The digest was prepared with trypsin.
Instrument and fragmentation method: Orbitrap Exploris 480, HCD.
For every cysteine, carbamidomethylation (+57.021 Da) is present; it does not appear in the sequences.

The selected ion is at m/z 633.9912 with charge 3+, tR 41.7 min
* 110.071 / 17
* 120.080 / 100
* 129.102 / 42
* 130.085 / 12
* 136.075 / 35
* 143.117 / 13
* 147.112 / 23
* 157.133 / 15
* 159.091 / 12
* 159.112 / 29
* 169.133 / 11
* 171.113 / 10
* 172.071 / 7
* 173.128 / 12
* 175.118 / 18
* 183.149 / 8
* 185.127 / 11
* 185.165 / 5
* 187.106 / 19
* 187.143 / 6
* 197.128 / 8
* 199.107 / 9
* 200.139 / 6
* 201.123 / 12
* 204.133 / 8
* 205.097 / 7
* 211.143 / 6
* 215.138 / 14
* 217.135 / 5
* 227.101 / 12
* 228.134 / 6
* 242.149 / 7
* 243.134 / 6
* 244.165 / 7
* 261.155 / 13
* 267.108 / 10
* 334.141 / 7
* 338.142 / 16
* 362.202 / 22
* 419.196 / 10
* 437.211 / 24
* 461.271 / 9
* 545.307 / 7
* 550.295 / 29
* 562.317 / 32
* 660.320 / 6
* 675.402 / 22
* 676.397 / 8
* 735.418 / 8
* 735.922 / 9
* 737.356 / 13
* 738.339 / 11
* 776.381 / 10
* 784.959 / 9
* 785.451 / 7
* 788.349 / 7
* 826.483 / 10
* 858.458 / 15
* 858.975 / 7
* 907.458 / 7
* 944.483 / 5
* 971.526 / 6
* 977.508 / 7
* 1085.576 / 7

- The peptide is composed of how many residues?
  18 residues in total.

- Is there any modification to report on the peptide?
  None to report.

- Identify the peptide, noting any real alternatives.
  EHAVIPEFGNMITVTGGK
Probability: 0.99

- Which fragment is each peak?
    147.112 y1
  204.133 y2
  261.155 y3
  362.202 y4
  461.271 y5
  562.317 y6
  675.402 y7
  977.508 y10
  267.108 b2
  338.142 b3
  437.211 b4
  550.295 b5
  776.381 b7
  129.102 y1-18
  130.085 y1-17
  187.106 y2-17
  143.117 int. AV-28
  171.113 int. AV
  172.071 int. GN
  173.128 int. TV-28
  183.149 int. IP-28
  187.143 int. IT-28
  197.128 int. IT-18
  199.107 int. PE-28
  201.123 int. TV
  205.097 int. FG
  211.143 int. IP
  215.138 int. IT
  227.101 int. PE
  334.141 int. EFG
  110.071 Imm-H
  120.080 Imm-F

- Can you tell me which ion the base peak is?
  The peak at m/z 120.080 belongs to Imm-F, i.e. the immonium ion of phenylalanine.

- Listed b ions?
  b2, b3, b4, b5 and b7.

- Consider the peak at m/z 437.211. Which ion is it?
  The peak at m/z 437.211 is the ion b4, which here means the first 4 residues (EHAV), charge 1+.

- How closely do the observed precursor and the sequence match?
  With a calculated m/z of 633.9926, the error comes to -2.2 ppm.